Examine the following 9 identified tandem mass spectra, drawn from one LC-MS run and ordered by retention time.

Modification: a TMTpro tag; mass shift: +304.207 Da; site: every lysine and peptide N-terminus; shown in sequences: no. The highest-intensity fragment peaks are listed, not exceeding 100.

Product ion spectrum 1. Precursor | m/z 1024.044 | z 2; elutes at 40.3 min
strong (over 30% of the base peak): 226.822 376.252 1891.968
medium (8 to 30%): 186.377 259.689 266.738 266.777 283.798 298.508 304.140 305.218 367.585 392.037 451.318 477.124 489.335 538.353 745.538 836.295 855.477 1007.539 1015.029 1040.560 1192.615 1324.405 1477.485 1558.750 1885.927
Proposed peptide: AISSSQENASTESK
Probability correct: 90%
PTMs: only the fixed ones; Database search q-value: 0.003; Stretches of unproven order: S3-E7, N8-A9, S10-E12
Fragment annotation: [(376.252, "b1"), (451.318, "y1"), (489.335, "b2"), (538.353, "y2"), (855.477, "y5"), (1007.539, "b7"), (1015.029, "p-H2O++"), (1040.560, "y7"), (1192.615, "b9"), (1558.750, "y12")]

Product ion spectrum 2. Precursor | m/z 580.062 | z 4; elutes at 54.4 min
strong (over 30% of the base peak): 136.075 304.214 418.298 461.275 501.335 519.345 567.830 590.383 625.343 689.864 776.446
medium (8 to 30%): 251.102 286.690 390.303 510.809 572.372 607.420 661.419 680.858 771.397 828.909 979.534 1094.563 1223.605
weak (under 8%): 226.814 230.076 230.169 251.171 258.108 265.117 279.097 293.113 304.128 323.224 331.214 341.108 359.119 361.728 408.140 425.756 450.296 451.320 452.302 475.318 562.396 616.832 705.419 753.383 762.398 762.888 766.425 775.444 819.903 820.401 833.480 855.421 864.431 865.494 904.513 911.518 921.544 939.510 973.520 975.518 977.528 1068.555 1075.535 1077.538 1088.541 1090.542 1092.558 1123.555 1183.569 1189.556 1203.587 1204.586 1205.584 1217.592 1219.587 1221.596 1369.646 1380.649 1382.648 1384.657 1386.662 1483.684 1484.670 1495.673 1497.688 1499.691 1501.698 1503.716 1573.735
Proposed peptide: LTAADYEDNVAQDKR
Probability correct: 99%
PTMs: only the fixed ones; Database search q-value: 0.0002; Stretches of unproven order: K14-R15
Fragment annotation: [(136.075, "imm Y"), (230.076, "internal DN"), (251.102, "internal DY-CO"), (258.108, "internal AAD"), (265.117, "internal YE-CO"), (279.097, "internal DY"), (293.113, "internal YE"), (304.214, "y2++"), (341.108, "internal EDN-H2O"), (359.119, "internal EDN"), (361.728, "y3++"), (390.303, "a1"), (408.140, "internal DYE"), (418.298, "b1"), (425.756, "y4++"), (461.275, "y5++"), (501.335, "b2-H2O"), (510.809, "y6++"), (519.345, "b2"), (567.830, "y7++"), (572.372, "b3-H2O"), (590.383, "b3"), (607.420, "y2"), (616.832, "y8-NH3++"), (625.343, "y8++"), (661.419, "b4"), (680.858, "y9-H2O++"), (689.864, "y9++"), (705.419, "y3-NH3"), (762.398, "y10-H2O++"), (762.888, "y10-NH3++"), (771.397, "y10++"), (776.446, "b5"), (819.903, "y11-H2O++"), (820.401, "y11-NH3++"), (828.909, "y11++"), (833.480, "y4-NH3"), (855.421, "y12-H2O++"), (864.431, "y12++"), (904.513, "y5-NH3"), (911.518, "a6"), (921.544, "y5"), (939.510, "b6"), (1068.555, "b7"), (1183.569, "b8")]

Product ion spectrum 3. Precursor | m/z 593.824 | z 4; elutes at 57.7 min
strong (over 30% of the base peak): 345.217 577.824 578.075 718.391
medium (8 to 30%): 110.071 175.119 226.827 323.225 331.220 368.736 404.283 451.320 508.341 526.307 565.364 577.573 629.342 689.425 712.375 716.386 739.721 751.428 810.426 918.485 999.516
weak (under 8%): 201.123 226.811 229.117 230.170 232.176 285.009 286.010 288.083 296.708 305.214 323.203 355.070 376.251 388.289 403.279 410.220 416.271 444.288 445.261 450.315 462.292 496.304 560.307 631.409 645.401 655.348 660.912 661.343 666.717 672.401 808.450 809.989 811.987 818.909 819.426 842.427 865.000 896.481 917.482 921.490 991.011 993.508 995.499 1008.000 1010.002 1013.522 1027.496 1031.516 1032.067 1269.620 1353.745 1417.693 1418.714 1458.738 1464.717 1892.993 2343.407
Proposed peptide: RLDM[Oxidation]LNEELSDKER
Probability correct: 90%
PTMs: oxidation on M4; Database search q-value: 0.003; Stretches of unproven order: R1-D3, M4-L5, L9-D11, K12-E13
Fragment annotation: [(175.119, "y1"), (305.214, "cleaved tag"), (345.217, "b3++"), (368.736, "y3++"), (410.220, "b4-NH3++"), (526.307, "y6++"), (577.824, "p-CH4SO++++"), (578.075, "p-CH4SO++++ M+1"), (655.348, "y8++"), (661.343, "b8++"), (672.401, "b3-NH3"), (689.425, "b3"), (712.375, "y9++"), (810.426, "y11-CH4SO++"), (818.909, "b11++"), (819.426, "b4-NH3"), (842.427, "y11++"), (921.490, "y5-NH3")]

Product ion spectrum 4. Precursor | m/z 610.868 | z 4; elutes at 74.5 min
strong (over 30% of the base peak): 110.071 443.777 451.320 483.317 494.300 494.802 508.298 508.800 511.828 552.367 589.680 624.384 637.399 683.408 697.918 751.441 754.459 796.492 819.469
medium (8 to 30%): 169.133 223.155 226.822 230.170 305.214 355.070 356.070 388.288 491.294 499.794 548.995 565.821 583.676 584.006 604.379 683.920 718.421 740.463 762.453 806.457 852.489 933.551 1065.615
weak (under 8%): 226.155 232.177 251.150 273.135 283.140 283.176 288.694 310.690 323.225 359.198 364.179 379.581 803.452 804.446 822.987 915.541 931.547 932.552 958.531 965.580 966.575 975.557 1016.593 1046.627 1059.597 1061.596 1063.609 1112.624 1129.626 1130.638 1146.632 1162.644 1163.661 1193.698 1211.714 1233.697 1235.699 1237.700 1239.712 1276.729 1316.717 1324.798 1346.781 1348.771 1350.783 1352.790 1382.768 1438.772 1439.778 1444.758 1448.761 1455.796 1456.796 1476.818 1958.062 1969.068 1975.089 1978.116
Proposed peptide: DLKGPQFLHIMTK
Probability correct: 99%
PTMs: only the fixed ones; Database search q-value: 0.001; Stretches of unproven order: D1-K3, P5-Q6
Fragment annotation: [(110.071, "imm H"), (223.155, "internal LH-CO"), (251.150, "internal LH"), (283.140, "internal GPQ"), (305.214, "cleaved tag"), (451.320, "y1"), (483.317, "b3++"), (511.828, "b4++"), (548.995, "b9+++"), (552.367, "y2"), (624.384, "b6++"), (683.408, "y3"), (697.918, "b7++"), (754.459, "b8++"), (796.492, "y4"), (822.987, "b9++"), (915.541, "y5-H2O"), (933.551, "y5"), (1046.627, "y6"), (1193.698, "y7")]

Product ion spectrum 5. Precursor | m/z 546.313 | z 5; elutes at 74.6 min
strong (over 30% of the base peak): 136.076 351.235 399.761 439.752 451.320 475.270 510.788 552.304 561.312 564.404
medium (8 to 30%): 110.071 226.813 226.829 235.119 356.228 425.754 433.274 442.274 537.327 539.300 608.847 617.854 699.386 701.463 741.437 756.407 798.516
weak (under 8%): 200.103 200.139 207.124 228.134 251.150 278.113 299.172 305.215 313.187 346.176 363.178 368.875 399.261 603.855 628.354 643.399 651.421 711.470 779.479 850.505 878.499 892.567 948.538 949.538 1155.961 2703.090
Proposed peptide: HWLHAATLYNIAAYPHLK
Probability correct: 99%
PTMs: only the fixed ones; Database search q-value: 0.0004; Stretches of unproven order: I11-Y14
Fragment annotation: [(110.071, "imm H"), (136.076, "imm Y"), (200.139, "internal NI-CO"), (207.124, "internal PH-CO"), (228.134, "internal NI"), (235.119, "internal PH"), (251.150, "internal LH"), (278.113, "internal YN"), (299.172, "internal NIA"), (305.215, "cleaved tag"), (351.235, "y3++"), (399.761, "y4++"), (439.752, "b4++"), (442.274, "b1"), (451.320, "y1"), (475.270, "b5++"), (510.788, "b6++"), (552.304, "b7-H2O++"), (561.312, "b7++"), (564.404, "y2"), (608.847, "b8-H2O++"), (617.854, "b8++"), (628.354, "b2"), (699.386, "b9++"), (701.463, "y3"), (741.437, "b3"), (756.407, "b10++"), (798.516, "y4"), (850.505, "a4"), (878.499, "b4"), (949.538, "b5")]

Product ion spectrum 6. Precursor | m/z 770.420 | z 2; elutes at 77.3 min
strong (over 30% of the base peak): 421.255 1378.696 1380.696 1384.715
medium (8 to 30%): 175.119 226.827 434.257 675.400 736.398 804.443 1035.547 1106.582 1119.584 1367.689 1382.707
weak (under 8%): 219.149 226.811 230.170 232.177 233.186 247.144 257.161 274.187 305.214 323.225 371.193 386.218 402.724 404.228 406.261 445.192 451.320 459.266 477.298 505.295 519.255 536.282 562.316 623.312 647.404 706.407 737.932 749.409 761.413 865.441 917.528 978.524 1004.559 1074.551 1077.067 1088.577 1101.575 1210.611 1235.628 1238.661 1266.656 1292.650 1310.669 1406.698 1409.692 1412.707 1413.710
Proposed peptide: EAGIELSDFVR
Probability correct: 99%
PTMs: only the fixed ones; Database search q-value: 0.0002; Stretches of unproven order: none
Fragment annotation: [(175.119, "y1"), (219.149, "internal FV-CO"), (247.144, "internal FV"), (257.161, "y2-NH3"), (274.187, "y2"), (305.214, "cleaved tag"), (371.193, "internal AGIE"), (404.228, "y3-NH3"), (406.261, "a1"), (421.255, "y3"), (434.257, "b1"), (445.192, "internal ELSD"), (477.298, "a2"), (505.295, "b2"), (519.255, "y4-NH3"), (536.282, "y4"), (562.316, "b3"), (623.312, "y5"), (647.404, "a4"), (675.400, "b4"), (736.398, "y6"), (761.413, "p-H2O++"), (804.443, "b5"), (865.441, "y7"), (917.528, "b6"), (978.524, "y8"), (1004.559, "b7"), (1035.547, "y9"), (1088.577, "y10-H2O"), (1101.575, "b8-H2O"), (1106.582, "y10"), (1119.584, "b8"), (1238.661, "a9"), (1266.656, "b9")]

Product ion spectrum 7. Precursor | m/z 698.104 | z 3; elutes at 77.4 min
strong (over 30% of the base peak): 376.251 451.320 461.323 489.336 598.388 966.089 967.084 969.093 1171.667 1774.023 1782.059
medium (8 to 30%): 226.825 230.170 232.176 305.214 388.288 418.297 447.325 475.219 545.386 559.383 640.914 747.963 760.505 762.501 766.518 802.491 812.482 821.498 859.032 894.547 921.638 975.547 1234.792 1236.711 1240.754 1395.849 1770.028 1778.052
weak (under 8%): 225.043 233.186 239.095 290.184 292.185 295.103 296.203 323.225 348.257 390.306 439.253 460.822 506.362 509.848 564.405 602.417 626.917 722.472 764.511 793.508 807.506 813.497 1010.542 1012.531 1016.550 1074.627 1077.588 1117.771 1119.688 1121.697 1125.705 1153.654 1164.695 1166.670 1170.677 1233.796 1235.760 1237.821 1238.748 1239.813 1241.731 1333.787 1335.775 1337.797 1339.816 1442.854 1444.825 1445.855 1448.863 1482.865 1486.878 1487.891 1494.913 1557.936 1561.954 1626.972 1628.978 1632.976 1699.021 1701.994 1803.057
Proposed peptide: AIKPVYDVFK
Probability correct: 99%
PTMs: only the fixed ones; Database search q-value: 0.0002; Stretches of unproven order: none
Fragment annotation: [(305.214, "cleaved tag"), (348.257, "a1"), (376.251, "b1"), (451.320, "y1"), (461.323, "b3++"), (475.219, "internal PVYD"), (489.336, "b2"), (509.848, "b4++"), (559.383, "b5++"), (598.388, "y2"), (640.914, "b6++"), (747.963, "b8++"), (802.491, "y8++"), (812.482, "y4"), (821.498, "b9++"), (859.032, "y9++"), (921.638, "b3"), (975.547, "y5"), (1153.654, "y7-H2O"), (1171.667, "y7"), (1395.849, "b7"), (1494.913, "b8")]

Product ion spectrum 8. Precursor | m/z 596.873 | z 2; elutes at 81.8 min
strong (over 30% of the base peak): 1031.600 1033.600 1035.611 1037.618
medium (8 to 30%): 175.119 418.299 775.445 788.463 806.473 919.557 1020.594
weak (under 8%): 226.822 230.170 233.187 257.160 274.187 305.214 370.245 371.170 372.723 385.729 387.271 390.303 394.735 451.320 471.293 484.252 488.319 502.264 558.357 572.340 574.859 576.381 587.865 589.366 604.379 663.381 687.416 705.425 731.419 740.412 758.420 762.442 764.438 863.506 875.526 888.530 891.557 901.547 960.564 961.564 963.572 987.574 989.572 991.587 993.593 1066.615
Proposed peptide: LWTTLVR
Probability correct: 99%
PTMs: only the fixed ones; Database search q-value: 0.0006; Stretches of unproven order: none
Fragment annotation: [(175.119, "y1"), (257.160, "y2-NH3"), (274.187, "y2"), (305.214, "cleaved tag"), (370.245, "y3-NH3"), (387.271, "y3"), (390.303, "a1"), (418.299, "b1"), (471.293, "y4-NH3"), (488.319, "y4"), (502.264, "internal WTTL"), (572.340, "y5-NH3"), (576.381, "a2"), (587.865, "p-H2O++"), (589.366, "y5"), (604.379, "b2"), (687.416, "b3-H2O"), (705.425, "b3"), (758.420, "y6-NH3"), (775.445, "y6"), (788.463, "b4-H2O"), (806.473, "b4"), (891.557, "a5"), (901.547, "b5-H2O"), (919.557, "b5")]

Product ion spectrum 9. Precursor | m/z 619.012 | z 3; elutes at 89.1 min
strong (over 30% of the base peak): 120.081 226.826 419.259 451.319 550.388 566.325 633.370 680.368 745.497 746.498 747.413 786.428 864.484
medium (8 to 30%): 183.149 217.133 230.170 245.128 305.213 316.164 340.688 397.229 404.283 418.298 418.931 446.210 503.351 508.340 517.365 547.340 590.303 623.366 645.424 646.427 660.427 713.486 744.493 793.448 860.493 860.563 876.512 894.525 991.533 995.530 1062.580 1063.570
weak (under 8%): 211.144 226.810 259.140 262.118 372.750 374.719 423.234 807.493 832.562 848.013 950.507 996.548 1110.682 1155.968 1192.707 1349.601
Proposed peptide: NFNLAMINPIFTR
Probability correct: 99%
PTMs: only the fixed ones; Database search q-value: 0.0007; Stretches of unproven order: P9-I10, F11-R13
Fragment annotation: [(120.081, "imm F"), (259.140, "y2-NH3"), (305.213, "cleaved tag"), (419.259, "b1"), (423.234, "y3"), (566.325, "b2"), (633.370, "y5"), (680.368, "b3"), (747.413, "y6"), (793.448, "b4"), (860.493, "y7"), (864.484, "b5"), (991.533, "y8"), (995.530, "b6"), (1062.580, "y9")]

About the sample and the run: Digested with trypsin. The peptides were measured on Orbitrap Fusion Lumos.